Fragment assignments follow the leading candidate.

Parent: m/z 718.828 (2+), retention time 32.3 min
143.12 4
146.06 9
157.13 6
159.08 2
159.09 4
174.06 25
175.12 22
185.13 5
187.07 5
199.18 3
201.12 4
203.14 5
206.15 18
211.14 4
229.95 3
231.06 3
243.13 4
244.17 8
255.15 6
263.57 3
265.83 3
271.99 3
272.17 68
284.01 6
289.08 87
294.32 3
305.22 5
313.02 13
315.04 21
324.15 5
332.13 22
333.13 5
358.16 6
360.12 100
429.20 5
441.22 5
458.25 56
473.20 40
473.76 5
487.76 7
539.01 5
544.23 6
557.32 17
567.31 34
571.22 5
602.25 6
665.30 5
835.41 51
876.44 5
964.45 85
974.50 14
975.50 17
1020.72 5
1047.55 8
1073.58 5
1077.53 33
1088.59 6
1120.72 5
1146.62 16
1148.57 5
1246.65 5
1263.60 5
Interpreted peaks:
y1 175.12
y2 272.17
y3 458.25
y4 557.32
y6 835.41
y7 964.45
y8 1077.53
y9 1148.57
y10 1263.60
b1 174.06
b2 289.08
b3 360.12
b4 473.20
b5 602.25
y2-NH3 255.15
y3-NH3 441.22
a1 146.06
a3 332.13
int AL-CO 157.13
int DA-CO 159.08
int AL 185.13
int DA 187.07
int LE 243.13
int LED 358.16
int DALE 429.20
imm. W 159.09
Peptide: [Acetyl]-MDALEDYVWPR [0.99]
Mods: acetylation on the N-terminus; Chemical formula: C65H93N15O20S; Share of listed intensity explained: 71%; Cleavages seen: 9 of 10; Species: Homo sapiens

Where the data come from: Sample species: Homo sapiens. Experimental condition: strain: HEK293T; material: virus-like particles. Protease for the digest: trypsin. Dissociation method: HCD.